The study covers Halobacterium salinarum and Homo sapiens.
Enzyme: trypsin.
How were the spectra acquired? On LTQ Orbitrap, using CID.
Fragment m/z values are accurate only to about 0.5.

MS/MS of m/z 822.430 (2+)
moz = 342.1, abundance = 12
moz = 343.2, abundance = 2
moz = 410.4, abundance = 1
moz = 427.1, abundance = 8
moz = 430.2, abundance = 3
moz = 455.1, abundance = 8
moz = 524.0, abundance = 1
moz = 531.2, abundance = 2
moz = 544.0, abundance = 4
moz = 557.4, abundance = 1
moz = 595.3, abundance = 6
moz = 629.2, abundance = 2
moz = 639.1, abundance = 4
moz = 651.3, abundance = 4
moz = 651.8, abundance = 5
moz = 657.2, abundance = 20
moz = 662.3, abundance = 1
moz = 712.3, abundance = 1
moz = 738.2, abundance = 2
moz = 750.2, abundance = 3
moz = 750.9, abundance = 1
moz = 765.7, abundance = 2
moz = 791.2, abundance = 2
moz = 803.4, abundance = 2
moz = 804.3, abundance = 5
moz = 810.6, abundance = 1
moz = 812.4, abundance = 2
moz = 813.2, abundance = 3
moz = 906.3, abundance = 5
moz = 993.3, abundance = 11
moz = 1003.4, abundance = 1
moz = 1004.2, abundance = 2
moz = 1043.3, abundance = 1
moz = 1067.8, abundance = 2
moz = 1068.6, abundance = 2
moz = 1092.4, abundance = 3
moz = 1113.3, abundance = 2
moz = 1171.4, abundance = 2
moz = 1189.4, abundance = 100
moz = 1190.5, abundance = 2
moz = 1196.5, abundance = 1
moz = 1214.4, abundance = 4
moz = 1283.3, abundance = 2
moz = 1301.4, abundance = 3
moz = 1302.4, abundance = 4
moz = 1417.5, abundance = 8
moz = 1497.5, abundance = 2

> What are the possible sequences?
LLDLPVSDEMTSPVK
Match probability: 99%

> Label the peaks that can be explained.
342.1 b3, 427.1 a4, 430.2 y4, 455.1 b4, 531.2 y5, 595.3 y11++, 651.3 b6, 651.8 y12++, 738.2 b7, 813.2 precursor-H2O++, 906.3 y8, 993.3 y9, 1092.4 y10, 1189.4 y11, 1190.5 y11 iso1, 1214.4 b11, 1301.4 b12, 1302.4 y12, 1417.5 y13, 1497.5 b14

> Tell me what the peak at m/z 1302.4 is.
m/z 1302.4 is labelled y12, which refers to the last 12 residues (LPVSDEMTSPVK), charge 1+.